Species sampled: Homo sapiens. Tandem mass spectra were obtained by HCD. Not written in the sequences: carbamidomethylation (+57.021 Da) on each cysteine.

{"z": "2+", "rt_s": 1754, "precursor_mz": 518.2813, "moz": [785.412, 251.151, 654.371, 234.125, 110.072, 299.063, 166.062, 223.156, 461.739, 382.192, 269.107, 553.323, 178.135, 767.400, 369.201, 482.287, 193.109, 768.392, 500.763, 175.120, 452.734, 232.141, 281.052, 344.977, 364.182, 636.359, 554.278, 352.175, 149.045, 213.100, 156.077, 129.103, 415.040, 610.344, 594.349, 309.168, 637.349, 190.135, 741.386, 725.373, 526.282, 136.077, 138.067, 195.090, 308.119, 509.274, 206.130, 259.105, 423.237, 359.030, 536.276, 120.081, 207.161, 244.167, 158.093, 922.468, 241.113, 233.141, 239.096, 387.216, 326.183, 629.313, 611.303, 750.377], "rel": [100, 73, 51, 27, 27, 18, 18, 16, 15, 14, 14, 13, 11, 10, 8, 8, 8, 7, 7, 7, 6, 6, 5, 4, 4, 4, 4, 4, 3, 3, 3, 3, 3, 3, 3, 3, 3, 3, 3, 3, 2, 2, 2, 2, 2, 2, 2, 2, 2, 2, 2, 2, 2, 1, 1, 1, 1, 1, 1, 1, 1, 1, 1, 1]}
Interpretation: LHMTALHGR, probability 99%
Elemental formula: C44H74N16O11S | Share of listed intensity explained: 72% | Cleavages seen: 8 of 8 | Protein's organism: Homo sapiens | Neutral mass: 1034.548 Da | Order not shown by the fragments: none
Peak assignments: imm(H) (110.072), y1-NH3 (158.093), y1 (175.120), int HG (195.090), a2 (223.156), y2 (232.141), b2-H2O (233.141), int HM-CO (241.113), b2 (251.151), int HM (269.107), y3-NH3 (352.175), b3-H2O (364.182), y3 (369.201), b3 (382.192), int TALH (423.237), y8-H2O++ (452.734), y8++ (461.739), y4 (482.287), precursor-H2O++ (509.274), a5 (526.282), y5 (553.323), b5 (554.278), y6-H2O (636.359), y6-NH3 (637.349), y6 (654.371), y7-H2O (767.400), y7-NH3 (768.392), y7 (785.412), y8 (922.468)